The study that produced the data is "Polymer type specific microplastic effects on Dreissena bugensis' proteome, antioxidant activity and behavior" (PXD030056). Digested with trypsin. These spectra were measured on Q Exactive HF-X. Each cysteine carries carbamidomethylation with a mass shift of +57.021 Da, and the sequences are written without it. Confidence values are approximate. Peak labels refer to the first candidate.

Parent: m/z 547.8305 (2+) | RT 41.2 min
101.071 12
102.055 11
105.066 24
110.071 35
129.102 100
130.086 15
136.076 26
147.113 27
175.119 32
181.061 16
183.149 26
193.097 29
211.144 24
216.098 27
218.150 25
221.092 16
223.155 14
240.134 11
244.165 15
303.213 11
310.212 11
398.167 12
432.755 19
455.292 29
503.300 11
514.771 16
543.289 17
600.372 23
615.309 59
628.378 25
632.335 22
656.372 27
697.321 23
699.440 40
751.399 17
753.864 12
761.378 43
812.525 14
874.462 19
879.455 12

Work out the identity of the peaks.
| m/z | ion |
|---|---|
| 147.113 | y1 +K |
| 244.165 | y2 +P |
| 600.372 | y5 +VEK |
| 699.440 | y6 +V |
| 812.525 | y7 +L |
| 455.292 | y8++ +P |
| 129.102 | y1-H2O |
| 130.086 | y1-NH3 |
| 102.055 | imm. E |

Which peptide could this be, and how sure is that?
GGAPLVVEKPK
Chance of being right: 99%

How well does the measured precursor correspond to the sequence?
m/z calculated: 547.8320. Resulting error: -2.8 ppm.